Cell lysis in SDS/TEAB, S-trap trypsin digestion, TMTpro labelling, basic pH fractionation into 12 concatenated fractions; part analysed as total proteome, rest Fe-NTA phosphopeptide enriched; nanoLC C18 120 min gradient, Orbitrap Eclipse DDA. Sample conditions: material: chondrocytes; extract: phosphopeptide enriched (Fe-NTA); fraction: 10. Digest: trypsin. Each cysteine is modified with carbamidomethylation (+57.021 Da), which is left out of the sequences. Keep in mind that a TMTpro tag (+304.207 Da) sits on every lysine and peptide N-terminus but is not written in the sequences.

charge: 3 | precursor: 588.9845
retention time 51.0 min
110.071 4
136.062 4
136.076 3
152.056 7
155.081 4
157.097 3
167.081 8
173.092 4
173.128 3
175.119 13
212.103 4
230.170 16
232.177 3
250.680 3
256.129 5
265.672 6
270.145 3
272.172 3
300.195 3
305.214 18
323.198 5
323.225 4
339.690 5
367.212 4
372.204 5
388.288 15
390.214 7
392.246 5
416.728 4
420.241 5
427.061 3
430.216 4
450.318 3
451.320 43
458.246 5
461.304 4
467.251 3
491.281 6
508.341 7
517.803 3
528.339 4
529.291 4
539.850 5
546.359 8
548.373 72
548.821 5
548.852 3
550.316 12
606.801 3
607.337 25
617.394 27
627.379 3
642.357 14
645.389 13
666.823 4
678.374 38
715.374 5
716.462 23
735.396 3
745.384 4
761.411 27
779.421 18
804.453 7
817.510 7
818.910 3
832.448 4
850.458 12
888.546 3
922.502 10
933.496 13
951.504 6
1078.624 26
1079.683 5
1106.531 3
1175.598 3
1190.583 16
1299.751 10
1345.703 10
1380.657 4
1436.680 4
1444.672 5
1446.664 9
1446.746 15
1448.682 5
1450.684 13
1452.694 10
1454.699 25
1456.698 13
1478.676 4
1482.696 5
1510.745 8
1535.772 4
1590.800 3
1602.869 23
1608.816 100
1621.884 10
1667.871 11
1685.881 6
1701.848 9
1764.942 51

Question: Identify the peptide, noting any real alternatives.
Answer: SGTGATATVS[+79.9663]PK (confidence 0.99)

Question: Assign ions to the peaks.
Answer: 548.373 -> y(2)+, 1764.942 -> parent+, 451.320 -> y(1)+, 678.374 -> b(5)+, 761.411 -> b(6)-H2O+, 617.394 -> y(3)-H3PO4+, 607.337 -> b(4)+, 716.462 -> y(4)-H3PO4+, 779.421 -> b(6)+, 305.214 -> cleaved tag, 933.496 -> b(8)-H2O+, 850.458 -> b(7)+, 550.316 -> b(3)+, 817.510 -> y(5)-H3PO4+, 951.504 -> b(8)+, 715.374 -> y(3)+, 392.246 -> b(1)+, 458.246 -> y(5)++, 832.448 -> b(7)-H2O+, 888.546 -> y(6)-H3PO4+

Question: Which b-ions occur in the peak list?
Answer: b1, b3, b4, b5, b6, b7 and b8.

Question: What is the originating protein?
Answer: Actin-histidine N-methyltransferase (Setd3, Q91WC0), residues 12 to 23.